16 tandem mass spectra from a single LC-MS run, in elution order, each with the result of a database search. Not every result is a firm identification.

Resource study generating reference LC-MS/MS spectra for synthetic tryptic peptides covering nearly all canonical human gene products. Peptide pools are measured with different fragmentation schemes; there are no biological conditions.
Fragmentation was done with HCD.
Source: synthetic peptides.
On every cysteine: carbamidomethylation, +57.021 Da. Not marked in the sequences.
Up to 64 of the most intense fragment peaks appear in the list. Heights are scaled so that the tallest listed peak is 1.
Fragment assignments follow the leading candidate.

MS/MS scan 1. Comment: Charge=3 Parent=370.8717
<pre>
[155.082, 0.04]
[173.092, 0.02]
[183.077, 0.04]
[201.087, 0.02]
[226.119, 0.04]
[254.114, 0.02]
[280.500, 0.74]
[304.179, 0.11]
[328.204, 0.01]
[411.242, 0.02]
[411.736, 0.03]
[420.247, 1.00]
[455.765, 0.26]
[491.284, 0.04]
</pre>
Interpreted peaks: 328.204: y5^2+; 420.247: y7^2+ +PS; 280.500: y7^3+; 455.765: y8^2+ +A; 304.179: y8^3+; 491.284: y9^2+ +A; 201.087: b2 +EA; 411.242: y3-NH3; 411.736: y7-NH3^2+; 183.077: b2-H2O; 254.114: b3-H2O; 173.092: a2
Peptide: EAAPSQVRPR [good]
Bonds covered: 4 of 9; Order not fixed by the main ion series: P4-S5, Q6-R10

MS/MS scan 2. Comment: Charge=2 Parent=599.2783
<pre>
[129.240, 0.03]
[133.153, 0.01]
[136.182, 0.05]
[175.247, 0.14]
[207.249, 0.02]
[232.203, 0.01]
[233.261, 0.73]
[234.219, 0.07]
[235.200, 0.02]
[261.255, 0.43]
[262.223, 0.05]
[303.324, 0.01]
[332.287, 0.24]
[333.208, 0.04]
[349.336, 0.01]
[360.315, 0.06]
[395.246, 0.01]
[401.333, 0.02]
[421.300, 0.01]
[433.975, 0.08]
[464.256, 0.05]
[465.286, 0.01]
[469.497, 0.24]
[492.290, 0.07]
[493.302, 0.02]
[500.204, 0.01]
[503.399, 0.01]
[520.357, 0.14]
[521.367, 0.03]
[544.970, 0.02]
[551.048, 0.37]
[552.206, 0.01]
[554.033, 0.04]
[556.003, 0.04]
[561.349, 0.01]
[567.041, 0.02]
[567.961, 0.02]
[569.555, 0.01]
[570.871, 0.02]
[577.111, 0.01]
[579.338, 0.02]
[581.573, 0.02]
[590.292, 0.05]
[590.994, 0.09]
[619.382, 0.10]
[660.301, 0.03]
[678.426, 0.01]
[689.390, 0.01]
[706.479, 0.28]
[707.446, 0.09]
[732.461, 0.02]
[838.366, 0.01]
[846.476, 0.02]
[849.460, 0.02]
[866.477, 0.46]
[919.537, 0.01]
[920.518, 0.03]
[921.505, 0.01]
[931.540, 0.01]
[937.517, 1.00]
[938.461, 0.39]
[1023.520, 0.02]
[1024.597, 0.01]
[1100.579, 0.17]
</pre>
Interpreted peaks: no ion series assigned
Peptide: PYACSVCGKR [tentative]

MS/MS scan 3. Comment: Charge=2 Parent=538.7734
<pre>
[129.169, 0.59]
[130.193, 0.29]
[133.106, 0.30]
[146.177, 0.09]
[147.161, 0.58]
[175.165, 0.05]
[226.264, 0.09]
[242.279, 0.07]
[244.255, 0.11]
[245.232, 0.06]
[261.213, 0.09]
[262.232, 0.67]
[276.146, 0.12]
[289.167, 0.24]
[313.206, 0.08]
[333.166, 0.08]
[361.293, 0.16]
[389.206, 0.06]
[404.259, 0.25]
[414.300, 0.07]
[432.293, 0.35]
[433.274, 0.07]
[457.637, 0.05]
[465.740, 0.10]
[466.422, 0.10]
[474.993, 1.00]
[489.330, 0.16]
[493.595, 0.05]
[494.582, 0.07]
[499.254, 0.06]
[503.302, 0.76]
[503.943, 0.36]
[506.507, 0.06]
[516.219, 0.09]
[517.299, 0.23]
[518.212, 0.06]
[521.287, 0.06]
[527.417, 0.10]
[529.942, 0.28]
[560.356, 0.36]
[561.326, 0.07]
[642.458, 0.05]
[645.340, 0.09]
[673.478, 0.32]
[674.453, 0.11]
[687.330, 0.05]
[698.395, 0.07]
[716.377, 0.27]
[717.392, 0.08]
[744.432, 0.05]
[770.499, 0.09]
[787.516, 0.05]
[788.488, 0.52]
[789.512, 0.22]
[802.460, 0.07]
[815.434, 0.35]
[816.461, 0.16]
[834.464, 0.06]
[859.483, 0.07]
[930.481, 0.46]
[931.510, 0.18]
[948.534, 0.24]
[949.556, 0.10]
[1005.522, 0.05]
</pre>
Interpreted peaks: 1005.522: y9; 930.481: y8-H2O; 465.740: y8-H2O^2+
Peptide: AGCDLKAVDK [tentative]

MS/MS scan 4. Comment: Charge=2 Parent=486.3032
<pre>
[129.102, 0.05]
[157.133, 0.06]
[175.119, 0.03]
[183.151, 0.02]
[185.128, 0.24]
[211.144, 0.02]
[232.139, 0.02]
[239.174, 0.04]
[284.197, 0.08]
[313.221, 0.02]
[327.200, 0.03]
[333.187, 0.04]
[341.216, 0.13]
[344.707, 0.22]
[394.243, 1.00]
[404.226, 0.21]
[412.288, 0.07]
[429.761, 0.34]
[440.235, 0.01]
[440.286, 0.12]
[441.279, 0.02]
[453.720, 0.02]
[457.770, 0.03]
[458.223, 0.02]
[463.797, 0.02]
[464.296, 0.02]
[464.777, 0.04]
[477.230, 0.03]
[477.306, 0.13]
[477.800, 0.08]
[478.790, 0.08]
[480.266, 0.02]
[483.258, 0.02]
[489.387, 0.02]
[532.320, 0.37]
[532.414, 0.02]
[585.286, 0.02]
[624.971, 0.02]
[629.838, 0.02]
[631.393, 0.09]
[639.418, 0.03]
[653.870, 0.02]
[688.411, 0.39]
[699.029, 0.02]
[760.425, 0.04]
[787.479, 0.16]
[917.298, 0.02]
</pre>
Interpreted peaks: 175.119: y1 +R; 232.139: y2 +G; 333.187: y3 +T; 404.226: y4 +A; 532.320: y5 +K; 631.393: y6 +V; 688.411: y7 +G; 344.707: y7^2+; 787.479: y8 +V; 394.243: y8^2+; 429.761: y9^2+ +A; 185.128: b2 +LA; 284.197: b3 +V; 341.216: b4 +G; 440.286: b5 +V; 639.418: b7 +KA; 157.133: a2; 313.221: a4; 327.200: internal AVGV
Peptide: LAVGVKATGR [firm]
Bonds covered: 9 of 9; Order not fixed by the main ion series: none

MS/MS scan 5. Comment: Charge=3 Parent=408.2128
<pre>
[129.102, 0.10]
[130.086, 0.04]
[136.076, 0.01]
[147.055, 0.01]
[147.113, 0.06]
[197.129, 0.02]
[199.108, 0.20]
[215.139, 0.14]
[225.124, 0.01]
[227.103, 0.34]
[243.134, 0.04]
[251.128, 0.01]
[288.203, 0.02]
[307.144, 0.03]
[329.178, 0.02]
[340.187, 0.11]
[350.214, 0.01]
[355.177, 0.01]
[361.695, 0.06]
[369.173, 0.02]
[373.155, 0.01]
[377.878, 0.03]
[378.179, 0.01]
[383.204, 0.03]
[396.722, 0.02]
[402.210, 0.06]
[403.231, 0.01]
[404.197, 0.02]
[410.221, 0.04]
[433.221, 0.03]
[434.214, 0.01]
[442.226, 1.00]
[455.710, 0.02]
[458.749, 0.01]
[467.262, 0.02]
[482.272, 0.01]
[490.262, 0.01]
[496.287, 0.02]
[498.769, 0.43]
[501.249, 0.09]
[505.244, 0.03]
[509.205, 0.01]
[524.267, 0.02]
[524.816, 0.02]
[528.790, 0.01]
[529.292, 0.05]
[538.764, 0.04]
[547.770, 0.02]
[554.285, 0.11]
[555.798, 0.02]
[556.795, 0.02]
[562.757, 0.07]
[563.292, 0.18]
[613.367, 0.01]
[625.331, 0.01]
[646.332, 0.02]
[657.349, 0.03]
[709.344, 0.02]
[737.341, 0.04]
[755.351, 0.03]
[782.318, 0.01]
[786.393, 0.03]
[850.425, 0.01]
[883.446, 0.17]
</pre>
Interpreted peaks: 147.113: y1 +K; 307.144: y2 +C; 404.197: y3 +P; 501.249: y4 +P; 251.128: y4^2+; 657.349: y5 +R; 329.178: y5^2+; 786.393: y6 +E; 883.446: y7 +P; 442.226: y7^2+; 498.769: y8^2+ +L; 563.292: y9^2+ +E; 227.103: b2 +PE; 340.187: b3 +L; 361.695: b6^2+ +PER; 410.221: b7^2+ +P; 458.749: b8^2+ +P; 538.764: b9^2+ +C; 129.102: y1-H2O; 130.086: y1-NH3; 433.221: y7-H2O^2+; 554.285: y9-H2O^2+; 199.108: a2; 402.210: precursor-H2O^3+; 215.139: internal EL-CO; 225.124: internal EL-H2O; 243.134: internal EL; 383.204: internal PER; 496.287: internal LPER; 737.341: internal PERPPC
Peptide: PELPERPPCK [firm]
Bonds covered: 9 of 9; Order not fixed by the main ion series: none

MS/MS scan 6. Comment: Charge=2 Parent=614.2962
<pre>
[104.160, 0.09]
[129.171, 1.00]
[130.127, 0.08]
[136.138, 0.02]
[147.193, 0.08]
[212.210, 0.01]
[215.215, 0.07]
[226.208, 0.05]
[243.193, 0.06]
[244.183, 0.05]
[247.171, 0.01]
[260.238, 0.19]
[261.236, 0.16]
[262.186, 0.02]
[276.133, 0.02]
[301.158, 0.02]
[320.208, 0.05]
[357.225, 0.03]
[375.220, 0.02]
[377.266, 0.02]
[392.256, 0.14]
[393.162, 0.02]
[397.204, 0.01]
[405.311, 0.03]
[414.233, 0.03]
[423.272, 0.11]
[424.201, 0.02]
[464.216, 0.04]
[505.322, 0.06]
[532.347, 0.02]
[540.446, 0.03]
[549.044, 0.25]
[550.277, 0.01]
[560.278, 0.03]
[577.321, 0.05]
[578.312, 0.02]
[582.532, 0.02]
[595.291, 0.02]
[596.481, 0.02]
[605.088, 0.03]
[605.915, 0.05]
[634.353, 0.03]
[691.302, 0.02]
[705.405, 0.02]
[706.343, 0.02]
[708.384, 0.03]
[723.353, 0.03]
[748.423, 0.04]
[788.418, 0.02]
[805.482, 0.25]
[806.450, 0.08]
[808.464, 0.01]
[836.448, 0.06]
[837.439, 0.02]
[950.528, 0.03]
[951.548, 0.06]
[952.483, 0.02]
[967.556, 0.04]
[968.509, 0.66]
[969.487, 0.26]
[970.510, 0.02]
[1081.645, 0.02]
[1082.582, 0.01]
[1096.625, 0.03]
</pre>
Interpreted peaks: no ion series assigned
Peptide: MKYGNEIMNK [tentative]

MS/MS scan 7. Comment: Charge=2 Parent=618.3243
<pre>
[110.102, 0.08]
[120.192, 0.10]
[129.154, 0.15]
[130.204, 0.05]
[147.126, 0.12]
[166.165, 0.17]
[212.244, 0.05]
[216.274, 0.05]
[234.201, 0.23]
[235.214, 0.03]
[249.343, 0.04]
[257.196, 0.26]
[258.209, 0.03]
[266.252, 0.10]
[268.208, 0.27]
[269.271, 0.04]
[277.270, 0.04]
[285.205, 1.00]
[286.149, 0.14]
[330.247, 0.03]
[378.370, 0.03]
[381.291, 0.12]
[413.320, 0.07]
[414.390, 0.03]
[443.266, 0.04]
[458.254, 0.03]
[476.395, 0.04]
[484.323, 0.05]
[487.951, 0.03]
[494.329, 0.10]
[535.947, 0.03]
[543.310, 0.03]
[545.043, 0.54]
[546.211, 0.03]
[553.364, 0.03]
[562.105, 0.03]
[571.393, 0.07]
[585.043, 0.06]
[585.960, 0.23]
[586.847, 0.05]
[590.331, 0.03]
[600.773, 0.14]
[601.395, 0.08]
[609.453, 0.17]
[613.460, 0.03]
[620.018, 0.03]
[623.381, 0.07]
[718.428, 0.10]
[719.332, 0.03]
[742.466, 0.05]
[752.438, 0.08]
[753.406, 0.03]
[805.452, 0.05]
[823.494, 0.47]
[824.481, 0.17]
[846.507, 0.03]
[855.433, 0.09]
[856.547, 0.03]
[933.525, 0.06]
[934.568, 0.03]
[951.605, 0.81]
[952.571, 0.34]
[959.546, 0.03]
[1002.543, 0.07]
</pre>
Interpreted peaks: 855.433: b7
Peptide: FHKAEELFSK [tentative]

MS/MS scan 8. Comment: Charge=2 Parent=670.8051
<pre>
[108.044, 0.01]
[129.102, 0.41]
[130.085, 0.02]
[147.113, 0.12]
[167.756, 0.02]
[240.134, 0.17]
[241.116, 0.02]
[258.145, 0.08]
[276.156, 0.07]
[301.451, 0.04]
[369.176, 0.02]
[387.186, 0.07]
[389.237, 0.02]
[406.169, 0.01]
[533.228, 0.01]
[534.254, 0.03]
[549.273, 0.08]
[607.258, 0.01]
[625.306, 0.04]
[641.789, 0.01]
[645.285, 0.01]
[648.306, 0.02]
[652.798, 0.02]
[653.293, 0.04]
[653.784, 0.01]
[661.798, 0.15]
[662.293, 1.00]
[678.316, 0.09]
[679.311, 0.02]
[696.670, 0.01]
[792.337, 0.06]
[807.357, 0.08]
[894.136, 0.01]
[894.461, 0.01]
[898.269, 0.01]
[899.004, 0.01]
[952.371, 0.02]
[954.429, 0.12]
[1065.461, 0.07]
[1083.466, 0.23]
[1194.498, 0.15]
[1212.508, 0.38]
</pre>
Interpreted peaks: 147.113: y1 +K; 276.156: y2 +E; 389.237: y3 +L; 549.273: y4 +C; 678.316: y5 +E; 807.357: y6 +E; 954.429: y7 +F; 1083.466: y8 +E; 1212.508: y9 +E; 258.145: b2 +KE; 387.186: b3 +E; 534.254: b4 +F; 792.337: b6 +EE; 952.371: b7 +C; 1065.461: b8 +L; 533.228: b8^2+; 1194.498: b9 +E; 129.102: y1-H2O; 130.085: y1-NH3; 240.134: b2-H2O; 241.116: b2-NH3; 369.176: b3-H2O; 645.285: b5-H2O; 661.798: precursor-H2O^2+; 662.293: precursor-NH3^2+
Peptide: KEEFEECLEK [firm]
Bonds covered: 9 of 9; Order not fixed by the main ion series: none

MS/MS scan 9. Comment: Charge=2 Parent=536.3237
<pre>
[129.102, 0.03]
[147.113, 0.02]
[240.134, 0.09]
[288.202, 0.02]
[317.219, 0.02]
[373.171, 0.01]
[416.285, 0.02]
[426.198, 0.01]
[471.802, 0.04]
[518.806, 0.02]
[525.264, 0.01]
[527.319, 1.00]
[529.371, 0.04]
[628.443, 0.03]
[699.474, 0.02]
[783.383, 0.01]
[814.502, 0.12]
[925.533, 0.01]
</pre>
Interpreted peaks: 147.113: y1 +K; 317.219: y3 +AV; 416.285: y4 +V; 529.371: y5 +L; 628.443: y6 +V; 699.474: y7 +A; 814.502: y8 +D; 471.802: y9^2+ +K; 373.171: b3 +EKD; 925.533: b9; 129.102: y1-H2O; 240.134: b2-H2O; 426.198: b4-H2O; 525.264: b5-H2O; 527.319: precursor-H2O^2+
Peptide: EKDAVLVAVK [firm]
Bonds covered: 8 of 9; Order not fixed by the main ion series: A8-V9

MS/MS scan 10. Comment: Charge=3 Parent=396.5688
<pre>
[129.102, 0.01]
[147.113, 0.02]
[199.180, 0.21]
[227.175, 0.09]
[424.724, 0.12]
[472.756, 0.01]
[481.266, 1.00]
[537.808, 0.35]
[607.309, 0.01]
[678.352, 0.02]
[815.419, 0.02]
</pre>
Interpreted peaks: 147.113: y1 +K; 424.724: y7^2+; 481.266: y8^2+ +L; 537.808: y9^2+ +L; 227.175: b2 +LL; 129.102: y1-H2O; 472.756: y8-NH3^2+; 199.180: a2
Peptide: LLLGQRCSLK [good]
Bonds covered: 4 of 9; Order not fixed by the main ion series: G4-L9

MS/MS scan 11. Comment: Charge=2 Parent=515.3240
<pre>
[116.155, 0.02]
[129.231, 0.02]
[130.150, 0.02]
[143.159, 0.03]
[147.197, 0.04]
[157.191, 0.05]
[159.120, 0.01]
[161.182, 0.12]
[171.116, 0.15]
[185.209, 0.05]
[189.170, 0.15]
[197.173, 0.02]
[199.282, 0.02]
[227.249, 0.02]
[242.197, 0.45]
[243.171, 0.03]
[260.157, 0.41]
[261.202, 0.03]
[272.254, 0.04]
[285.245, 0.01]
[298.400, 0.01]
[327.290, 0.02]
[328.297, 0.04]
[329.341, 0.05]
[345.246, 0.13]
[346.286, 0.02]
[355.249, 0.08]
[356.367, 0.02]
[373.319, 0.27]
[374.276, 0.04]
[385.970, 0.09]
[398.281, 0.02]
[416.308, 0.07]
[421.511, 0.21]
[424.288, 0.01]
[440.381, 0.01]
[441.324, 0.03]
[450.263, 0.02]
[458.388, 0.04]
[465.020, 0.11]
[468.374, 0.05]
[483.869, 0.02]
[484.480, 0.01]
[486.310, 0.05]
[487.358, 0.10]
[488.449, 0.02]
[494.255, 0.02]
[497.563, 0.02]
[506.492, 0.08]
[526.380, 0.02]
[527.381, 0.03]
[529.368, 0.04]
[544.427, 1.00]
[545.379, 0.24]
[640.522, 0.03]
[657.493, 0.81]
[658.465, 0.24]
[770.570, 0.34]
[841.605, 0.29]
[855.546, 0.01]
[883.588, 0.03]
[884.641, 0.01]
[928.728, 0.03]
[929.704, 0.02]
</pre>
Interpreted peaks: 243.171: y2-NH3
Peptide: TSALLGARLK [tentative]

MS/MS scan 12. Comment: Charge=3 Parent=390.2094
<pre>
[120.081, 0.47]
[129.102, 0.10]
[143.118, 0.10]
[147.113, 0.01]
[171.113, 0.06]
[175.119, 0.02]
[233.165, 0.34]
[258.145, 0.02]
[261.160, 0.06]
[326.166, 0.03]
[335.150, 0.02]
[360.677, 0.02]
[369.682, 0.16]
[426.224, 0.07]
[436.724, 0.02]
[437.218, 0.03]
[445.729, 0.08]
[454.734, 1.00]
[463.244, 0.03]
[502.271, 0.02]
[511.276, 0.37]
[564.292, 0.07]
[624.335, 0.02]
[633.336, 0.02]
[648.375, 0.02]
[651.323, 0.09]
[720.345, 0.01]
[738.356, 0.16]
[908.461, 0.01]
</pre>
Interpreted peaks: 175.119: y1 +R; 335.150: y2 +C; 463.244: y3 +K; 564.292: y4 +T; 651.323: y5 +S; 326.166: y5^2+; 738.356: y6 +S; 369.682: y6^2+; 426.224: y7^2+ +L; 908.461: y8 +G; 454.734: y8^2+; 511.276: y9^2+ +L; 261.160: b2 +FL; 720.345: y6-H2O; 360.677: y6-H2O^2+; 445.729: y8-H2O^2+; 502.271: y9-H2O^2+; 233.165: a2; 143.118: internal LG-CO; 171.113: internal LG; 258.145: internal GLS; 120.081: immonium F
Peptide: FLGLSSTKCR [firm]
Bonds covered: 9 of 9; Order not fixed by the main ion series: none

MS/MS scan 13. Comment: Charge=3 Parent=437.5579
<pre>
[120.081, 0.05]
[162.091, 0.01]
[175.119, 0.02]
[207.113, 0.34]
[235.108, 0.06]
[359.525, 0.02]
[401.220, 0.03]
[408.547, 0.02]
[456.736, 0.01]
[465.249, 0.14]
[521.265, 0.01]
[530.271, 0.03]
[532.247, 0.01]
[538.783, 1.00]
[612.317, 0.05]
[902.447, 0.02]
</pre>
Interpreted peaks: 175.119: y1 +R; 532.247: y4 +NQD; 401.220: y6^2+ +RL; 465.249: y7^2+ +Q; 538.783: y8^2+ +F; 359.525: y8^3+; 612.317: y9^2+ +F; 408.547: y9^3+; 235.108: b2 +SF; 456.736: y7-NH3^2+; 530.271: y8-NH3^2+; 207.113: a2; 120.081: immonium F
Peptide: SFFQRLNQDR [firm]
Bonds covered: 6 of 9; Order not fixed by the main ion series: R5-L6, N7-D9

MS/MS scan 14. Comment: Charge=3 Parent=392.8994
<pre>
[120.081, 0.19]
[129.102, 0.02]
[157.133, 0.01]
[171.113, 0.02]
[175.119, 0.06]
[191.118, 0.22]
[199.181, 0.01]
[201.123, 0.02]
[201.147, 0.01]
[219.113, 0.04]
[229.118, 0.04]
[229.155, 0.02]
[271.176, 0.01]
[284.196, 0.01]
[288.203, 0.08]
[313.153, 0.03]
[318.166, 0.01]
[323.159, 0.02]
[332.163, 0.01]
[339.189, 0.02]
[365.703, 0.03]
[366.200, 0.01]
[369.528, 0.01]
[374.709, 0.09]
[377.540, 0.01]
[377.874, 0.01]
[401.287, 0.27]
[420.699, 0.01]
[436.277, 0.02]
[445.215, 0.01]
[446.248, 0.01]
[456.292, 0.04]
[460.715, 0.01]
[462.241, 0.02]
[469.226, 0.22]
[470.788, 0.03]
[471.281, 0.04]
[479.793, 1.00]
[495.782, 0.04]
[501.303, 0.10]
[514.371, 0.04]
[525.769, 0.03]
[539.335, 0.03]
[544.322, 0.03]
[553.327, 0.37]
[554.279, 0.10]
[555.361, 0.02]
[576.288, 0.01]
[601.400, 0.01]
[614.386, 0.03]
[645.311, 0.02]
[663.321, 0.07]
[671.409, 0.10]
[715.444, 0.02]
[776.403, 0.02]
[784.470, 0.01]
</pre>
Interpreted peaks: 175.119: y1 +R; 288.203: y2 +I; 401.287: y3 +L; 201.147: y3^2+; 514.371: y4 +L; 601.400: y5 +S; 715.444: y6 +N; 436.277: y7^2+ +R; 479.793: y8^2+ +S; 553.327: y9^2+ +F; 219.113: b2 +AF; 462.241: b4 +SR; 576.288: b5 +N; 663.321: b6 +S; 332.163: b6^2+; 776.403: b7 +L; 271.176: y2-NH3; 470.788: y8-H2O^2+; 471.281: y8-NH3^2+; 544.322: y9-H2O^2+; 445.215: b4-NH3; 645.311: b6-H2O; 323.159: b6-H2O^2+; 191.118: a2; 201.123: internal SL; 120.081: immonium F
Peptide: AFSRNSLLIR [firm]
Bonds covered: 9 of 9; Order not fixed by the main ion series: none

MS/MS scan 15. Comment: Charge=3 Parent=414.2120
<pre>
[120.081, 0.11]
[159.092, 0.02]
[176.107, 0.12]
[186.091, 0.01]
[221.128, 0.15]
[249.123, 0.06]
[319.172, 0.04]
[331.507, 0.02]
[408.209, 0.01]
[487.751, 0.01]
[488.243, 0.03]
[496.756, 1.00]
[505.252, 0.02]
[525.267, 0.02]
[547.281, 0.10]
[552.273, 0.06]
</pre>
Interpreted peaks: 319.172: y3 +GSR; 505.252: y4 +W; 496.756: y8^2+; 331.507: y8^3+; 547.281: y9^2+ +T; 249.123: b2 +FT; 487.751: y8-H2O^2+; 488.243: y8-NH3^2+; 221.128: a2; 408.209: precursor-H2O^3+; 120.081: immonium F; 159.092: immonium W
Peptide: FTPRSFWGSR [good]
Bonds covered: 4 of 9; Order not fixed by the main ion series: P3-F6, G8-R10

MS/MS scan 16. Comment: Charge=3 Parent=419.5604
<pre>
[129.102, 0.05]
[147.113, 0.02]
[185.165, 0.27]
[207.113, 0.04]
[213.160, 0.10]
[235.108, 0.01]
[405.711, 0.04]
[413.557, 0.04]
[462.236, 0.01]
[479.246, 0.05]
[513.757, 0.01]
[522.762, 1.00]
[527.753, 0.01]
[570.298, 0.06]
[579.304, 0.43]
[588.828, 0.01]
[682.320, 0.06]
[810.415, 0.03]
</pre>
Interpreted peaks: 147.113: y1 +K; 462.236: y3 +WE; 682.320: y5 +GY; 810.415: y6 +K; 405.711: y6^2+; 479.246: y7^2+ +F; 522.762: y8^2+ +S; 579.304: y9^2+ +L; 213.160: b2 +VL; 129.102: y1-H2O; 513.757: y8-H2O^2+; 570.298: y9-H2O^2+; 185.165: a2; 413.557: precursor-H2O^3+; 207.113: internal SF-CO; 235.108: internal SF
Peptide: VLSFKGYWEK [firm]
Bonds covered: 7 of 9; Order not fixed by the main ion series: G6-Y7, W8-E9